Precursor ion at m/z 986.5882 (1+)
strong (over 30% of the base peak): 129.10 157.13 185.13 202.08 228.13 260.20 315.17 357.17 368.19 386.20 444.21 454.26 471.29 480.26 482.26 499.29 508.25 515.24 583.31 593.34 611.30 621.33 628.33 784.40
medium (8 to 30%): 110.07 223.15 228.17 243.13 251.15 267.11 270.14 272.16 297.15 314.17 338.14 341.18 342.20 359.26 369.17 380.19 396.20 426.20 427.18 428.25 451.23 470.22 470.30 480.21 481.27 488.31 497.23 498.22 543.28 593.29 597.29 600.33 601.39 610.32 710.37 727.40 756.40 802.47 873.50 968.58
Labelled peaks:
260.20 y2 +KL
359.26 y3 +V
488.31 y4 +E
601.39 y5 +L
802.47 y7 +SN
185.13 b2 +AL
272.16 b3 +S
386.20 b4 +N
499.29 b5 +L
628.33 b6 +E
727.40 b7 +V
470.30 y4-H2O
368.19 b4-H2O
369.17 b4-NH3
481.27 b5-H2O
482.26 b5-NH3
610.32 b6-H2O
611.30 b6-NH3
710.37 b7-NH3
157.13 a2
471.29 a5
600.33 a6
968.58 p-H2O
297.15 internal-LSN-H2O
315.17 internal-LSN
342.20 internal-LEV
357.17 internal-NLE
428.25 internal-LSNL
444.21 internal-SNLE
Match: ALSNLEVKL
Probability correct: 99%
Modified residues: none; Chemical formula: C44H79N11O14; Calculated mass: 985.5808 Da; Matched intensity: 47%; Cleavages seen: 6 of 8; Measured neutral mass: 985.581 Da

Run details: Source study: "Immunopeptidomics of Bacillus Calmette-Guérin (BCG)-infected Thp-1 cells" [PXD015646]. Sample details: organism: Homo sapiens infected with Mycobacterium bovis BCG; strain: THP-1; material: macrophage-like cells (PMA-differentiated); treatment: infection with BCG-GFP; extract: HLA class I-bound peptides (W6/32 immunoprecipitation); fraction: pooled even HPLC fractions. Keep in mind that nobody digested this sample with a protease before measuring it. Instrument: Orbitrap Fusion Lumos.